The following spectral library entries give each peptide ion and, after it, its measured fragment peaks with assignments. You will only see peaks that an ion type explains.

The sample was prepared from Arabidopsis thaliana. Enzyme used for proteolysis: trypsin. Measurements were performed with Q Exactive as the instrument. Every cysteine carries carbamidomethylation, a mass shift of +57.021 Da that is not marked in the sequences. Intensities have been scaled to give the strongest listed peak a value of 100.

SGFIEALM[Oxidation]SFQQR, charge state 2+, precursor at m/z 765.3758
(1125.54 100) [y9]
(1061.54 85) [y9-CH4SO]
(996.50 72) [y8]
(932.50 46) [y8-CH4SO]
(812.37 40) [y6]
(665.33 36) [y5]
(925.45 36) [y7]
(861.46 35) [y7-CH4SO]
(748.38 30) [y6-CH4SO]
(578.31 14) [y4]
(431.23 12) [y3]
Estimated probability: 99%

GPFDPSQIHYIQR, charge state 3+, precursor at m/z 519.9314
(571.31 100) [y9²⁺]
(716.39 72) [y5]
(829.47 38) [y6]
(579.32 34) [y4]
(522.79 27) [y8²⁺]
(1044.56 24) [y8]
(1141.61 22) [y9]
(957.53 19) [y7]
(628.82 18) [y10²⁺]
(562.30 16) [y4-NH3]
(702.36 14) [y11²⁺]
(479.27 6) [y7²⁺]
Estimated probability: 99%

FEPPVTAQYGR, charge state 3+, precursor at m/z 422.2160
(523.26 100) [y4]
(594.30 91) [y5]
(695.34 84) [y6]
(506.24 73) [y4-NH3]
(891.47 56) [y8]
(494.77 46) [y9²⁺]
Estimated probability: 99%